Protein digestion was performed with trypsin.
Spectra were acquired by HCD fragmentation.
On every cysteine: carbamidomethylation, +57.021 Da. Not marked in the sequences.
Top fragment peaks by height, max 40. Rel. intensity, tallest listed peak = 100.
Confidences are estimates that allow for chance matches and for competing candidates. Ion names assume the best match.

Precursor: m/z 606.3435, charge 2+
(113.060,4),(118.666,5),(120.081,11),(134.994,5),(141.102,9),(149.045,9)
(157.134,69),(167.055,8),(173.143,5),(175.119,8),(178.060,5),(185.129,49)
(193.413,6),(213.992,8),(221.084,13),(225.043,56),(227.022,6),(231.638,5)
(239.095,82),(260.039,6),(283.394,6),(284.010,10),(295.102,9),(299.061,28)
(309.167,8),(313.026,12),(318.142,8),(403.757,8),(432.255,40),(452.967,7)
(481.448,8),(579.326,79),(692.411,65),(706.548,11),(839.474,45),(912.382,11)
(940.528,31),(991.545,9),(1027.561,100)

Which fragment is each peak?
* 175.119 = y1 +R
* 432.255 = y4 +GSI
* 579.326 = y5 +F
* 692.411 = y6 +L
* 839.474 = y7 +F
* 940.528 = y8 +T
* 1027.561 = y9 +S
* 185.129 = b2 +AL
* 157.134 = a2
* 120.081 = imm F

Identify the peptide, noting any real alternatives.
ALSTFLFGSIR (prob. 0.99)

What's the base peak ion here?
The m/z 1027.561 peak is y9, meaning the last 9 residues (STFLFGSIR), charge 1+.

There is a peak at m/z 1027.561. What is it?
Ion: y9. m/z: 1027.561. Corresponds to the last 9 residues (STFLFGSIR), charge 1+.

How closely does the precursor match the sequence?
The theoretical value, m/z 606.3428, yields a relative error of +1.2 ppm.

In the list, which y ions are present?
y1, y4, y5, y6, y7, y8 and y9.